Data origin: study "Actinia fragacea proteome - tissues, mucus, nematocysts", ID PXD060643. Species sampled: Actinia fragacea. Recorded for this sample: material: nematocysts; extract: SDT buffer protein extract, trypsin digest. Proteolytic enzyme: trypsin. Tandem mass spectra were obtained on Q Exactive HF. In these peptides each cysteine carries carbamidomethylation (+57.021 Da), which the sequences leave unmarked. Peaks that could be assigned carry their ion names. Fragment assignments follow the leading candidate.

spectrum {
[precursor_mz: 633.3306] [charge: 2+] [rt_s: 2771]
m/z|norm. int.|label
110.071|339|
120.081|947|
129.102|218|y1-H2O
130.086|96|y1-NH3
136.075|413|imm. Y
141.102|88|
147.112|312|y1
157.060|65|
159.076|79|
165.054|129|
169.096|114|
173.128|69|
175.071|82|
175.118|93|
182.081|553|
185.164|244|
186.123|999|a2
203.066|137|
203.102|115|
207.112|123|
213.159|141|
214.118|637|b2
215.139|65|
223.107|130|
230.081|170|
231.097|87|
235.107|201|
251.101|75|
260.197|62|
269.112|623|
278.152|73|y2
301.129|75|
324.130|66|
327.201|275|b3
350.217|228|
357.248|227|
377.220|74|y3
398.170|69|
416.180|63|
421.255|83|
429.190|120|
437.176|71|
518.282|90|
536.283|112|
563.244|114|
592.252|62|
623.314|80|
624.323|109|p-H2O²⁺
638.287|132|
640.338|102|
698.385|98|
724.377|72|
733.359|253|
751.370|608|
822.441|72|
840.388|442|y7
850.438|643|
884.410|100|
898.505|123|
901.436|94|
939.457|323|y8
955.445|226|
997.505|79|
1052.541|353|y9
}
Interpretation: NVLVGENYVMK (confidence 0.99)
Molecular formula: C56H92N14O17S
Theoretical neutral mass: 1264.6486 Da
Bond coverage: 6 of 10
Neutral mass: 1264.647 Da
Residues whose order the peaks leave open: N1-V2, G5-Y8